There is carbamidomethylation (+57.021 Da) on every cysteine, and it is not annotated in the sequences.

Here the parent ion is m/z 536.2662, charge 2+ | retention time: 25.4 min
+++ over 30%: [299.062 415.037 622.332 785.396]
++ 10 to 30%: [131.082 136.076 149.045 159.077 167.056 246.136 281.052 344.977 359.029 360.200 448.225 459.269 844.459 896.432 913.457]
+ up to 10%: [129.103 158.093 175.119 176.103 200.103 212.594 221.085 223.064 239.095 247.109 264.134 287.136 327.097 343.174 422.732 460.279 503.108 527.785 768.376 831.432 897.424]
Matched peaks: 175.12 -> y1+ | 360.20 -> y3+ | 459.27 -> y4+ | 622.33 -> y5+ | 785.40 -> y6+ | 913.46 -> y7+ | 159.08 -> b2+ | 287.14 -> b3+ | 158.09 -> y1-NH3+ | 343.17 -> y3-NH3+ | 768.38 -> y6-NH3+ | 896.43 -> y7-NH3+ | 131.08 -> a2+ | 200.10 -> internal AQ | 136.08 -> immonium Y
Peptide candidates:
1. SAQYYVNAR [99%]
Calculated monoisotopic mass: 1070.5145 Da | Error: +3.1 ppm | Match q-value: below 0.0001 | Protein's organism: Brucella abortus

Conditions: The biological material was derived from Brucella abortus. Sample details: strain: 104-M; material: cells. Protease: trypsin. Instrument: Q Exactive.